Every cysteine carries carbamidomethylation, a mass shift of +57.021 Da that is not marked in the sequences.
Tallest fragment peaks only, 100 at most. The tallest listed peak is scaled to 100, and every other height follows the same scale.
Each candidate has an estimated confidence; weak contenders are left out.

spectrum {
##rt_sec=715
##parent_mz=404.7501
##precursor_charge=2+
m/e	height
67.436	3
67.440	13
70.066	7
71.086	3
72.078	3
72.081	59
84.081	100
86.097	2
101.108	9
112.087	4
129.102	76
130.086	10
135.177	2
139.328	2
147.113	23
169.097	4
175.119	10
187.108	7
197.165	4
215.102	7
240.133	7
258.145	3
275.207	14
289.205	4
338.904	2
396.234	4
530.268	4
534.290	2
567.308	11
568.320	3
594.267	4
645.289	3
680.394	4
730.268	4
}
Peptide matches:
1. KLVSFSK (confidence 75%)
2. none of these (confidence 25%)
Observed mass: 807.486 Da
Fragment ions:
imm K-NH3: 84.081
y1-H2O+: 129.102
imm V: 72.081
y1+: 147.113
y5+: 567.308
y1-NH3+: 130.086
a1+: 101.108
y6+: 680.394
parent-NH3++: 396.234
imm L/I: 86.097

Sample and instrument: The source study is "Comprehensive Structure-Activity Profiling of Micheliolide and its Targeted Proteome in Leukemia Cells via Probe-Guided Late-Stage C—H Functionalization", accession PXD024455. Source organism: Homo sapiens. Sample conditions: strain: M9-ENL1; material: cell lysate; extract: neutravidin pull-down with biotinylated micheliolide probe. Protein cleavage by trypsin. Spectra from Q Exactive Plus, fragmentation method HCD.